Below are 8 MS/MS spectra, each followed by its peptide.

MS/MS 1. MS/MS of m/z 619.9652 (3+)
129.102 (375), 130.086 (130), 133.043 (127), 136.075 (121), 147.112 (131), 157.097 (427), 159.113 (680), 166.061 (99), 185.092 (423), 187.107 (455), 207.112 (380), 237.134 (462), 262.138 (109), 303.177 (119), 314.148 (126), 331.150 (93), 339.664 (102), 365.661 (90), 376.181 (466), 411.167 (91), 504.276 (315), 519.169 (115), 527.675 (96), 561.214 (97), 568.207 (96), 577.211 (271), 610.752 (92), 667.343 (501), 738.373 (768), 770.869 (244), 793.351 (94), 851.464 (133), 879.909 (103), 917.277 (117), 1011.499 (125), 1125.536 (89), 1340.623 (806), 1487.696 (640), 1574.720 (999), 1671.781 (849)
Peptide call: VSPSFSQNC(cam)LAYKNDK - 0.99
Annotation:
y(1)	147.112
y(2)	262.138
y(3)	376.181
y(4)	504.276
y(5)	667.343
y(6)	738.373
y(7)	851.464
y(8)	1011.499
y(9)	1125.536
y(11)	1340.623
y(12)	1487.696
y(13)	1574.720
y(14)	1671.781
y(15)^2	879.909
b(2)	187.107
y(1)-H2O	129.102
y(1)-NH3	130.086
a(2)	159.113
int. SP-CO	157.097
int. SP	185.092
Imm-C(cam)	133.043
Imm-Y	136.075

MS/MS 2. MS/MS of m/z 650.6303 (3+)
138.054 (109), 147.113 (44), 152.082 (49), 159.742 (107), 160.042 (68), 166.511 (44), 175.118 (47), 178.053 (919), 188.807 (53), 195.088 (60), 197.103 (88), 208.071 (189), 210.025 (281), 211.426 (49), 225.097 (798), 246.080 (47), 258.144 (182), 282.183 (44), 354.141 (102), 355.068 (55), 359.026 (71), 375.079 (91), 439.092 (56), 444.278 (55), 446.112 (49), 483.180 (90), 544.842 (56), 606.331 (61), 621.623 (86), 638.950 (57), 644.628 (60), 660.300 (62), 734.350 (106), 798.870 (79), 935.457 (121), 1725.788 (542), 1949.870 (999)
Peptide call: SHEETDSTKEEAAKMEK - 0.90
Annotation:
y(1)	147.113
y(5)	606.331
y(8)	935.457
y(13)^2	734.350
y(14)^2	798.870
y(15)	1725.788
y(16)^3	621.623
b(2)	225.097
b(3)	354.141
b(4)	483.180
y(2)-H2O	258.144
a(2)	197.103
p-H2O^3	644.628
p	1949.870

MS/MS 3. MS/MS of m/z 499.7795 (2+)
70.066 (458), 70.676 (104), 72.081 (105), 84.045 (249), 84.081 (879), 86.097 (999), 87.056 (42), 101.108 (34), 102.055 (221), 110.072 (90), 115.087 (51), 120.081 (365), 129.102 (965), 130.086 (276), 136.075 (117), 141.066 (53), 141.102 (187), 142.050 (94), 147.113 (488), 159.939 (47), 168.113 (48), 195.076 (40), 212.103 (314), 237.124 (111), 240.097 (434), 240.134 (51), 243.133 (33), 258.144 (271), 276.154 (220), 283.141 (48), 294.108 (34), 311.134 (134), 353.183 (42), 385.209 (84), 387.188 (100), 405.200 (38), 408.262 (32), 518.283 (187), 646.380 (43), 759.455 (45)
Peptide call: (pyro)-QQIKELEK - 0.95
Annotation:
y(1)	147.113
y(2)	276.154
y(4)	518.283
y(5)	646.380
y(6)	759.455
b(2)	240.097
b(3)	353.183
y(1)-H2O	129.102
y(1)-NH3	130.086
y(2)-H2O	258.144
a(1)	84.045
a(2)	212.103
int. EL	243.133
Imm-K-NH3	84.081
Imm-L/I	86.097
Imm-K	101.108
Imm-E	102.055

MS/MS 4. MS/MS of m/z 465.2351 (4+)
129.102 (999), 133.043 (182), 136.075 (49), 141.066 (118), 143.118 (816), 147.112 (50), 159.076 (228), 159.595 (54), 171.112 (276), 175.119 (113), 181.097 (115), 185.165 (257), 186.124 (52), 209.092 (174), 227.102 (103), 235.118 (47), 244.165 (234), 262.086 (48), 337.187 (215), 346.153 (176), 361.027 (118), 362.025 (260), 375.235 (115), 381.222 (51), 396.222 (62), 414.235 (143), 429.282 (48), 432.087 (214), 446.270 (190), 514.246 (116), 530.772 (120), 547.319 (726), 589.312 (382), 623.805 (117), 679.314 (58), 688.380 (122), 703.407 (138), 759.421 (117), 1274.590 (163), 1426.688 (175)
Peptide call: AVGDKLPEC(cam)EAVC(cam)GKPK - 0.99
Annotation:
y(1)	147.112
y(2)	244.165
y(4)	429.282
y(5)	589.312
y(6)	688.380
y(7)	759.421
y(11)	1274.590
b(2)	171.112
y(1)-H2O	129.102
a(2)	143.118
int. C(cam)GK	346.153
int. GDKL	414.235
Imm-C(cam)	133.043

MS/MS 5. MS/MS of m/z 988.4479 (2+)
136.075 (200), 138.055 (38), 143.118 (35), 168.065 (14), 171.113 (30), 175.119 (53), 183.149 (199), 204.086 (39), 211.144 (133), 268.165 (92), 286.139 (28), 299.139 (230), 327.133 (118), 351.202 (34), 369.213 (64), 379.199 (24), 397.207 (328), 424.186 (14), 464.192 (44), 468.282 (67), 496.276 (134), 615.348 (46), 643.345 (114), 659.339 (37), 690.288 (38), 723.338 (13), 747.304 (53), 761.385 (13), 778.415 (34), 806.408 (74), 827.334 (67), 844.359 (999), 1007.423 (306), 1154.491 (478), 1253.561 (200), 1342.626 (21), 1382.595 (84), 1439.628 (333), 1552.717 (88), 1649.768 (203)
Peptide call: YYPLGEVFYPGPEC(cam)ER - 0.99
Annotation:
y(1)	175.119
y(3)	464.192
y(5)	690.288
y(6)	747.304
y(7)	844.359
y(8)	1007.423
y(9)	1154.491
y(10)	1253.561
y(11)	1382.595
y(12)	1439.628
y(13)	1552.717
y(14)	1649.768
b(2)	327.133
b(3)	424.186
b(6)	723.338
y(7)-NH3	827.334
a(2)	299.139
int. LG-CO	143.118
int. LG	171.113
int. PL-CO	183.149
int. PL	211.144
int. PLG	268.165
int. GEV	286.139
int. PLGE	397.207
int. PLGEV	496.276
int. PLGEVF	643.345
Imm-Y	136.075

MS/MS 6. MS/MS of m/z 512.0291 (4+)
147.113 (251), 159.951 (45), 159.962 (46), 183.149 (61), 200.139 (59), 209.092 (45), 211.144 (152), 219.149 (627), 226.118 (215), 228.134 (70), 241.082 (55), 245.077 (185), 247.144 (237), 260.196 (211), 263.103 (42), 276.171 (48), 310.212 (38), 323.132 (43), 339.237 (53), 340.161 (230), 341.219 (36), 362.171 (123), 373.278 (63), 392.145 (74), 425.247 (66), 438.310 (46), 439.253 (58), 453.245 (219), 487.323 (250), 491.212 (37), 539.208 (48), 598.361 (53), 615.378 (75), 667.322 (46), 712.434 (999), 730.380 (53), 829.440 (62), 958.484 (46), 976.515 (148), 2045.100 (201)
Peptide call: VFDEFKPLVEEPQNLIK - 0.99
Annotation:
y(1)	147.113
y(2)	260.196
y(3)	373.278
y(4)	487.323
y(5)	615.378
y(6)	712.434
b(2)	247.144
b(3)	362.171
b(4)	491.212
b(8)	976.515
y(5)-NH3	598.361
a(2)	219.149
p	2045.100
int. PL-CO	183.149
int. NL-CO	200.139
int. PL	211.144
int. PQ	226.118
int. NL	228.134
int. DE	245.077
int. FD	263.103
int. FK	276.171
int. PLV	310.212
int. KPL	339.237
int. PQN	340.161
int. NLI	341.219
int. FDE	392.145
int. KPLV	438.310
int. PLVE	439.253
int. PQNL	453.245

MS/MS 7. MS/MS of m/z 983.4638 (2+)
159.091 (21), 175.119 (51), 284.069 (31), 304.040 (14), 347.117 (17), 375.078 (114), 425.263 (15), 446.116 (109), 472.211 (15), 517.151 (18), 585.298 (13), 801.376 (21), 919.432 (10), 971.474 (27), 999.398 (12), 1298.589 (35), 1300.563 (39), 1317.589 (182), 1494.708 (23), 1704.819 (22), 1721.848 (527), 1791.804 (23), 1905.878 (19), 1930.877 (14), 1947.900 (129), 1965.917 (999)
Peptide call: EDARPVPQGSC(cam)QSELHR - 0.90
Annotation:
y(1)	175.119
y(3)	425.263
y(11)	1298.589
y(13)	1494.708
y(15)	1721.848
b(4)	472.211
b(16)	1791.804
y(15)-NH3	1704.819
p	1965.917

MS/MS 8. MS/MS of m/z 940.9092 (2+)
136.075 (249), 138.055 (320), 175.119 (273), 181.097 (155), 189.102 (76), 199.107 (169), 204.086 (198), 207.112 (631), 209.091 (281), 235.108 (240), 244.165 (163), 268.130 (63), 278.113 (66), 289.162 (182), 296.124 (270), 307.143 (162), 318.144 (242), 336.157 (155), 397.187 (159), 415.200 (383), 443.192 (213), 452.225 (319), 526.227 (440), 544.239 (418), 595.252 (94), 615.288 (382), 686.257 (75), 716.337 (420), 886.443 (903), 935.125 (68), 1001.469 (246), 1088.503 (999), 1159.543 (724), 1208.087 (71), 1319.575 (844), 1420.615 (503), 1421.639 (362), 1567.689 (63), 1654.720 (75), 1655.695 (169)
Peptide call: EPSFTC(cam)ASDGLTYYNR - 0.99
Annotation:
y(1)	175.119
y(2)	289.162
y(3)	452.225
y(4)	615.288
y(5)	716.337
y(7)	886.443
y(8)	1001.469
y(9)	1088.503
y(10)	1159.543
y(11)	1319.575
y(12)	1420.615
y(13)	1567.689
y(14)	1654.720
b(2)-H2O	209.091
b(3)-H2O	296.124
b(4)-H2O	443.192
b(5)-H2O	544.239
a(2)	199.107
int. SF-CO	207.112
int. SF	235.108
int. YN	278.113
int. SFT-H2O	318.144
int. SFT	336.157
Imm-Y	136.075

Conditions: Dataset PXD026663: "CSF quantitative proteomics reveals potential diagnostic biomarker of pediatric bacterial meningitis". Sample from Homo sapiens. Label-free proteomics of cerebrospinal fluid from children with bacterial meningitis, viral meningitis and non-infected hospital controls. The aim is to find proteins that distinguish bacterial meningitis from the other groups as diagnostic biomarkers. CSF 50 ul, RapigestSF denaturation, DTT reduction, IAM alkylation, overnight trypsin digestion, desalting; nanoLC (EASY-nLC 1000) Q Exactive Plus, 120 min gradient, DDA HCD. Proteins were cut into peptides with trypsin. Peaks come from MaxQuant's processed lists, in which most multiply charged fragments are given as 1+.